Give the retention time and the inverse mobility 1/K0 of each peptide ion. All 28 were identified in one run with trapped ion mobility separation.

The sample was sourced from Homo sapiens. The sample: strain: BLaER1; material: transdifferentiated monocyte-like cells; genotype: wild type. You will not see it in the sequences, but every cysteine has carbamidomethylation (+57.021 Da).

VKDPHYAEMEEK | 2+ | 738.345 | 8.8 min | 1.003
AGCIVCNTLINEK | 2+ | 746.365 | 46.0 min | 1.008
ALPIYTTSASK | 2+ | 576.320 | 32.6 min | 0.893
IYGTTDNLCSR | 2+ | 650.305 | 24.8 min | 0.956
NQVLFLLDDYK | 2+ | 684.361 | 79.8 min | 0.993
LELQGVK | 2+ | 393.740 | 22.7 min | 0.742
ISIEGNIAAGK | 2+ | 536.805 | 34.8 min | 0.855
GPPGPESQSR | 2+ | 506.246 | 6.5 min | 0.815
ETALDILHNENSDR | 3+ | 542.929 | 47.1 min | 0.821
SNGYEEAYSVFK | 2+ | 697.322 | 54.7 min | 0.956
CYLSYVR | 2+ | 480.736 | 35.5 min | 0.861
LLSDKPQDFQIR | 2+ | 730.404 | 43.7 min | 1.017
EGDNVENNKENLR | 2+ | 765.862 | 7.7 min | 0.988
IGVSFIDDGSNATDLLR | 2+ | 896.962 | 80.4 min | 1.098
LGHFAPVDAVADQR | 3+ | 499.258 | 41.3 min | 0.778
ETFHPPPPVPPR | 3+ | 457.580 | 31.4 min | 0.800
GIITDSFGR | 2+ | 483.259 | 43.5 min | 0.822
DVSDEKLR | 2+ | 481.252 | 8.2 min | 0.835
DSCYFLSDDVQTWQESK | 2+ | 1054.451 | 73.7 min | 1.206
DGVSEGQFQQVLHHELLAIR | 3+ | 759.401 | 79.0 min | 0.979
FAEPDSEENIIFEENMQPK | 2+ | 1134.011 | 71.5 min | 1.200
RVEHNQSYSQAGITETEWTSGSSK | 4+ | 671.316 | 31.2 min | 0.945
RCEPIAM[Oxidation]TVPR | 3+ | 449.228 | 15.5 min | 0.716
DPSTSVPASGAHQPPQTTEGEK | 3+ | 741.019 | 18.2 min | 0.863
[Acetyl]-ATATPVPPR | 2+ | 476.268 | 28.0 min | 0.850
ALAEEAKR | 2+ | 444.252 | 2.8 min | 0.803
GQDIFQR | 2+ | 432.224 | 21.2 min | 0.762
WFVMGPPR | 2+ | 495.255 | 61.6 min | 0.826